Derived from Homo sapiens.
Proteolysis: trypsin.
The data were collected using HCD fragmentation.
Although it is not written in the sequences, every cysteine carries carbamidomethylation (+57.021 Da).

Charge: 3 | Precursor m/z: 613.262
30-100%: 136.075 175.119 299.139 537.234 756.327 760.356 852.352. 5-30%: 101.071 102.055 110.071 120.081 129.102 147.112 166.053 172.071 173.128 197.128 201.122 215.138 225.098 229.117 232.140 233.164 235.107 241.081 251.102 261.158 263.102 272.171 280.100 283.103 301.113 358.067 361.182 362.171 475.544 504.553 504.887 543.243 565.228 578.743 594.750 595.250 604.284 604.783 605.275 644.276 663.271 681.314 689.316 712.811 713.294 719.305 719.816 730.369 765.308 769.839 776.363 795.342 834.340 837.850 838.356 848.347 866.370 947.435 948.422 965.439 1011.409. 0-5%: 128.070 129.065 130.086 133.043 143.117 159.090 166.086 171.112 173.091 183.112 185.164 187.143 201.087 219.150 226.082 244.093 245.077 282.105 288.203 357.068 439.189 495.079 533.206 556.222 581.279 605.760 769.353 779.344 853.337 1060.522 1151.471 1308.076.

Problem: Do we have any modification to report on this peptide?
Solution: Modifications to report: none.

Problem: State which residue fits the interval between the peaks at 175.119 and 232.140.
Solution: The gap amounts to 57.021; the matching residue is glycine (G) at residue mass 57.021.

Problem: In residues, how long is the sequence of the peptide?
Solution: Residues: 14.

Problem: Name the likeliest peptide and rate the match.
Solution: YYSHVDYRDYDEGR - 0.99

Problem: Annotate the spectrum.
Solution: 102.055 [imm E], 110.071 [imm H], 136.075 [imm Y], 175.119 [y1], 232.140 [y2], 299.139 [a2], 361.182 [y3], 439.189 [int. SHVD], 475.544 [y11+++], 504.553 [y12+++], 537.234 [y8++], 594.750 [y9++], 595.250 [y9++ iso1], 644.276 [y10++], 712.811 [y11++], 756.327 [y12++], 837.850 [y13++], 838.356 [y13++ iso1]